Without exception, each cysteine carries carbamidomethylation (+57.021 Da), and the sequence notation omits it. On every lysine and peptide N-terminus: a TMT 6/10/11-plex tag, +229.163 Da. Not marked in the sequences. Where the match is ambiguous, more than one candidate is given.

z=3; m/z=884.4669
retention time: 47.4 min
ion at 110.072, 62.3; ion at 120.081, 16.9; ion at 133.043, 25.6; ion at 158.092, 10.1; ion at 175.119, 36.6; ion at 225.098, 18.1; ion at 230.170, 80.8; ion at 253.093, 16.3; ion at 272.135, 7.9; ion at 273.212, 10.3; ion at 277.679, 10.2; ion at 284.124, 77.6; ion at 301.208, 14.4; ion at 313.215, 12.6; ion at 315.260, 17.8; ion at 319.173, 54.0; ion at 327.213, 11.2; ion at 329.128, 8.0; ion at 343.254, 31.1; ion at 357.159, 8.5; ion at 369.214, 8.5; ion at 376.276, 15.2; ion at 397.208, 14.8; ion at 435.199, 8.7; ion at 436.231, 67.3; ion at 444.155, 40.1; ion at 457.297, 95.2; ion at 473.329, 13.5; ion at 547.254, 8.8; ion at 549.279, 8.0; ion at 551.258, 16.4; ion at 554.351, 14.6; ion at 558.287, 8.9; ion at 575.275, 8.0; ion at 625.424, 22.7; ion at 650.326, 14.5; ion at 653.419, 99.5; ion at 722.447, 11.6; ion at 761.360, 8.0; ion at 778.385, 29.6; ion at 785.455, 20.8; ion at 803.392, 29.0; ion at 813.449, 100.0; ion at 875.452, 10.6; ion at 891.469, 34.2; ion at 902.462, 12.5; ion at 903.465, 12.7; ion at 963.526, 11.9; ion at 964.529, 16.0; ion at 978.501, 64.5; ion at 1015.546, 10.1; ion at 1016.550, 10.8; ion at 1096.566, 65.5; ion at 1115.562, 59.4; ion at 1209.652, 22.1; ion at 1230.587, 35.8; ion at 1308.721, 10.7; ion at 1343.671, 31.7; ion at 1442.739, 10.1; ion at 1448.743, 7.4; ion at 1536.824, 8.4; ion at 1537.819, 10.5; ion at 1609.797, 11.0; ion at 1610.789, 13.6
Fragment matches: 175.119: y1, 436.231: y3, 551.258: y4, 650.326: y5, 778.385: y6, 891.469: y7, 978.501: y8, 1115.562: y9, 558.287: y9^2, 1230.587: y10, 1343.671: y11, 1442.739: y12, 343.254: b1, 457.297: b2, 554.351: b3, 653.419: b4, 813.449: b5, 1096.566: b8, 1209.652: b9, 1308.721: b10, 1536.824: b12, 158.092: y1-17, 272.135: y2-17, 761.360: y6-17, 549.279: y9-18^2, 1537.819: y13-18, 963.526: b7-18, 315.260: a1, 625.424: a4, 785.455: a5, 225.098: internal HS, 253.093: internal DH, 284.124: internal PAD, 329.128: internal CPA, 357.159: internal PVC, 397.208: internal PADL, 444.155: internal CPAD, 110.072: imm. H, 120.081: imm. F, 133.043: imm. C(cam), 230.170: cleaved tag
Candidates, best first:
1. INPVCPADLVIDHSIQVDFNR (firm)
Calculated mass: 2650.3740 Da; Source protein: Cytoplasmic aconitate hydratase (ACO1, P21399); Residues: 114-134; Order not shown by the fragments: P6-D8, F19-N20

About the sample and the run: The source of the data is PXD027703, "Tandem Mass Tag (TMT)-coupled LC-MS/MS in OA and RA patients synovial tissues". Source species: Homo sapiens. Sample conditions: run type: fraction series; material: synovial tissue; mixed groups: rheumatoid arthritis pools and osteoarthritis pools; extract: high pH reversed-phase peptide fraction. Digestion protease: trypsin. Acquired on Q Exactive with HCD.